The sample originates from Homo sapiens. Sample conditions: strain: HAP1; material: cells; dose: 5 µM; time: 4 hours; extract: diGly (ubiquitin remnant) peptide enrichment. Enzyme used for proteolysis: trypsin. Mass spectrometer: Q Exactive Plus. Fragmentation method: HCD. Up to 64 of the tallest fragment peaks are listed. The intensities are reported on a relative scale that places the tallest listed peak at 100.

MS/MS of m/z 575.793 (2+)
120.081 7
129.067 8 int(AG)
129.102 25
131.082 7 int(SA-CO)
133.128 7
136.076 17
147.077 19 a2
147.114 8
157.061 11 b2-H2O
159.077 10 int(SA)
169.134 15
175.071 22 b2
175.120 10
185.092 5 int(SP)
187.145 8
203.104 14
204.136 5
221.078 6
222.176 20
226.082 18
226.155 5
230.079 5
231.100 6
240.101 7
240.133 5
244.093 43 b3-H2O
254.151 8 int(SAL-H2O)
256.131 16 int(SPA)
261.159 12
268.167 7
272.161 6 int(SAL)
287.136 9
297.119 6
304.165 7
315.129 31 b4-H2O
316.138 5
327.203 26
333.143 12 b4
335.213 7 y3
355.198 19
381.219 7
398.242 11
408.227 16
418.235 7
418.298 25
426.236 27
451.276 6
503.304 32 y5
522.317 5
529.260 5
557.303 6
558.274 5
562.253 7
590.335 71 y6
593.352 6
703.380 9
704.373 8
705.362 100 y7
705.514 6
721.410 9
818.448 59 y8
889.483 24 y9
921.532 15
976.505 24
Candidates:
#1 SSSALDSPAGPR[Label:13C(6)] (prob. 99%)
Calculated monoisotopic mass: 1149.5721 Da | Bonds covered: 7 of 11 | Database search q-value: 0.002 | From protein: Centrosomal protein of 131 kDa (CEP131, Q9UPN4) | Residues: 144-155 | Species: Homo sapiens